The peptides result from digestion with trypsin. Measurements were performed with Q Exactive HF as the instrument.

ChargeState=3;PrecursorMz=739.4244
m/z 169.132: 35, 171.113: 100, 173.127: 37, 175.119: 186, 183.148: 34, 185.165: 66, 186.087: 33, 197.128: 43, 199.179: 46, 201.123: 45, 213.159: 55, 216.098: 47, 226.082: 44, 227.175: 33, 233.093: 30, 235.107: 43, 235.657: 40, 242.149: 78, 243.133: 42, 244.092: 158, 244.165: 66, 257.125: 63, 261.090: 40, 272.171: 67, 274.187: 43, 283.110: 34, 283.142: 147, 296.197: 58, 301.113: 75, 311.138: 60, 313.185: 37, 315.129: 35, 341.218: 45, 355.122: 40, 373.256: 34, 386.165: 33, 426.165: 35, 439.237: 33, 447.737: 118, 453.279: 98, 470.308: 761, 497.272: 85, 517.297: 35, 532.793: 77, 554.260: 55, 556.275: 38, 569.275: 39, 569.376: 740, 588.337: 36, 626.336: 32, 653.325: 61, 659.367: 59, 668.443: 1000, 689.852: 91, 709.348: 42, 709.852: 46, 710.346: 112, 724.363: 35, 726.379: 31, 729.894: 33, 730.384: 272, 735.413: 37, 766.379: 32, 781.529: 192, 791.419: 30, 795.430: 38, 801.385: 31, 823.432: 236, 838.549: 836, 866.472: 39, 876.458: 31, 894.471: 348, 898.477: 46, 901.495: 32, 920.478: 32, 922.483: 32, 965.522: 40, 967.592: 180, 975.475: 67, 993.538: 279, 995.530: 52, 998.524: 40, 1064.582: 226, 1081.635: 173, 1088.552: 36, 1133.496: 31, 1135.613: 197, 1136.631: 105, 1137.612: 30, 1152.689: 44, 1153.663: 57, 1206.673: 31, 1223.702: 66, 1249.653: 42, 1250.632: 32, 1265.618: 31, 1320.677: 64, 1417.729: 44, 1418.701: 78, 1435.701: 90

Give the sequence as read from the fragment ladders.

The neutral mass is 2215.251 Da for the 3+ precursor at m/z 739.4244.

y fragments, read from the C-terminus, starting with one water and one proton (19.018):
y1 175.119: +156.101 = R
y2 274.187: +99.068 = V
y3 373.256: +99.069 = V
y4 470.308: +97.052 = P
y5 569.376: +99.068 = V
y6 668.443: +99.067 = V
y7 781.529: +113.086 = L/I
y8 838.549: +57.020 = G
y9 967.592: +129.043 = E
y10 1081.635: +114.043 = N
y12 1223.702: +142.067 = perhaps A + A
Delta mass, final y ion to intact peptide (MH+): 992.56 = an unassigned stretch

b ions, from the N-terminus, starting at a proton (1.007):
b? 439.237: +438.230 = an unassigned stretch
b? 554.260: +115.023 = D
b? 653.325: +99.065 = V
b? 710.346: +57.021 = G
b? 823.432: +113.086 = L/I
b? 894.471: +71.039 = A
b? 993.538: +99.067 = V
b? 1064.582: +71.044 = A
b? 1135.613: +71.031 = A
b? 1249.653: +114.040 = N

So far the sequence reads {438.230}DVGLAVAANEGLVVPVVR, with masses in place of the unread parts. Read L as L or I.

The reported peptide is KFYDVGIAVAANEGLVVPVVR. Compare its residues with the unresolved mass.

438.230 = KFY (calculated 438.227)
Total: 2215.236 Da calculated, 2215.251 Da from the precursor.

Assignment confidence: 0.90
Peak labels:
y6	668.443
y8	838.549
y4	470.308
y5	569.376
b8	894.471
b9	993.538
b7	823.432
b10	1064.582
b11	1135.613
y7	781.529
y1	175.119
y9	967.592
y10	1081.635
internal NE	244.092
internal FY-CO	283.142
b8(2+)	447.737
b6	710.346
internal GI	171.113
y4-NH3	453.279
b13(2+)	689.852
b9(2+)	497.272
b14-NH3	1418.701
internal GIA	242.149
b10(2+)	532.793
internal NEG	301.113
internal LV-CO	185.165
y12	1223.702
internal AAN	257.125
b5	653.325
internal FY	311.138
internal VVP	296.197
internal LV	213.159
b4	554.260
internal NE-CO	216.098
b14-NH3(2+)	709.852
internal VGIA	341.218
internal NE-H2O	226.082
y2	274.187
internal VP	197.128
b12	1249.653
y4(2+)	235.657
a8	866.472
internal AVAA	313.185
internal VP-CO	169.132
internal ANE	315.129
internal FYD	426.165
y3	373.256
internal AN	186.087
b3	439.237
internal AANE	386.165
b8-H2O	876.458
y12-NH3	1206.673